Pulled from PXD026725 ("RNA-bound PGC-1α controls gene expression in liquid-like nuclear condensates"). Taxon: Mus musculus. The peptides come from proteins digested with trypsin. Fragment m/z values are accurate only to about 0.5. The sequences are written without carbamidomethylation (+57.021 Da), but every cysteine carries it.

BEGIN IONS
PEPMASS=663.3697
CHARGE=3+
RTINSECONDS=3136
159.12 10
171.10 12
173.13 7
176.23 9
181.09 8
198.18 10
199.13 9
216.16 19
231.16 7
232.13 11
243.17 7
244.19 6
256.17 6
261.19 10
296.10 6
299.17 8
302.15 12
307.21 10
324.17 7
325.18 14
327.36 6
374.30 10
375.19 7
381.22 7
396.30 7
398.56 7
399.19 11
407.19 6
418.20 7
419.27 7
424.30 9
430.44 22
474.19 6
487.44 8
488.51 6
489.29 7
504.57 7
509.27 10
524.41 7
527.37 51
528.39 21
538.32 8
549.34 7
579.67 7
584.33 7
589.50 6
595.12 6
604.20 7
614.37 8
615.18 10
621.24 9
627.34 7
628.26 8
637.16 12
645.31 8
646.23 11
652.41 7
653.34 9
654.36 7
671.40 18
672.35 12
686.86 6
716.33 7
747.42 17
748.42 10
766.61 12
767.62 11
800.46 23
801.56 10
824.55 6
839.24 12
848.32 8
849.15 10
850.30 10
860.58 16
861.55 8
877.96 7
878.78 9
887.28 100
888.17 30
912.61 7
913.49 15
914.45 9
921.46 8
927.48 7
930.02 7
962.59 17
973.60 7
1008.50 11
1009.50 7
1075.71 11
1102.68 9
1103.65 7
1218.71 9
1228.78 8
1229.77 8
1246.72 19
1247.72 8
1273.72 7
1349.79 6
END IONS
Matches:
1) SKPARVPPELLEGSPPWK 0.99
Molecular formula: C92H146N24O25; Monoisotopic mass: 1987.0891 Da; Mass error: -0.9 ppm; Backbone bonds with an ion: 10 of 17; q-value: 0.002; Observed mass: 1987.087 Da
Marked peaks: imm. W 159.12 | b2-H2O 198.18 | b2 216.16 | y3 430.44 | y4 527.37 | y4 13C 528.39 | b10^2 538.32 | b11^2 595.12 | y5 614.37 | y6-H2O 653.34 | y6 671.40 | y7 800.46 | y7 13C 801.56 | y16^2 887.28 | b17-H2O^2 912.61 | y8 913.49 | y8 13C 914.45 | b17^2 921.46 | b9 962.59 | b10 1075.71 | y12 1349.79